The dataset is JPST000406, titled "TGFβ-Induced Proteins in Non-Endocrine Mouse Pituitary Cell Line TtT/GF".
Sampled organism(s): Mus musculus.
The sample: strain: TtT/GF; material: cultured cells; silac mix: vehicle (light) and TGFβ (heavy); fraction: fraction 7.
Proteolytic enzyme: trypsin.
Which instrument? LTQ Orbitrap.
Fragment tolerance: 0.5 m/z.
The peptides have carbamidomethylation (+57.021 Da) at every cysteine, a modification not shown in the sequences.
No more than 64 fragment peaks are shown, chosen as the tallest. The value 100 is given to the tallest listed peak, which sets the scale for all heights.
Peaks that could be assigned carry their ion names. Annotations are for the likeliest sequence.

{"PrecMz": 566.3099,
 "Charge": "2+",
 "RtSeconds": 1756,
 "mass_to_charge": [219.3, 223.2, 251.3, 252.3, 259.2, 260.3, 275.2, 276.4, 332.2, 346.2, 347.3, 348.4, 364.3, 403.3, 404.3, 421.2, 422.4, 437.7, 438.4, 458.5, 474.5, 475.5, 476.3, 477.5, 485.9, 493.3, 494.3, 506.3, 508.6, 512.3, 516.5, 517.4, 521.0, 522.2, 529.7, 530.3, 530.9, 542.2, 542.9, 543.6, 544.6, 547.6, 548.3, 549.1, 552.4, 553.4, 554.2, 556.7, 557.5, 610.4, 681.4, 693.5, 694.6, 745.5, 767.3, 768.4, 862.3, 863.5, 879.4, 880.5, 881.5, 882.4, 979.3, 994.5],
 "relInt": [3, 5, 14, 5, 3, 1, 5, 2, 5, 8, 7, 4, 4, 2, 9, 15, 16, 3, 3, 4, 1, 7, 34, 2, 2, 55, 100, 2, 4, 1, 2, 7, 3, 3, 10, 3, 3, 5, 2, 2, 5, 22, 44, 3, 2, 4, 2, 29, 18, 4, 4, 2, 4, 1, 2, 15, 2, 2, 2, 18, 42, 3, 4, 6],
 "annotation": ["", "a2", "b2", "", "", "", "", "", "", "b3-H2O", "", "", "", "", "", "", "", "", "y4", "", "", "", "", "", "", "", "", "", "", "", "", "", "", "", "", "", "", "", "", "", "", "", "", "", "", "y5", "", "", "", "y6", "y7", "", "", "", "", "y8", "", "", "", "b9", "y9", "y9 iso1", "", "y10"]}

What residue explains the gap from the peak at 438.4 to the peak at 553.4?
Difference 115.0, in line with aspartate (D) (residue mass 115.0).

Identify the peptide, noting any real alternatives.
HLLSAGDGEVK(+6.02), 99%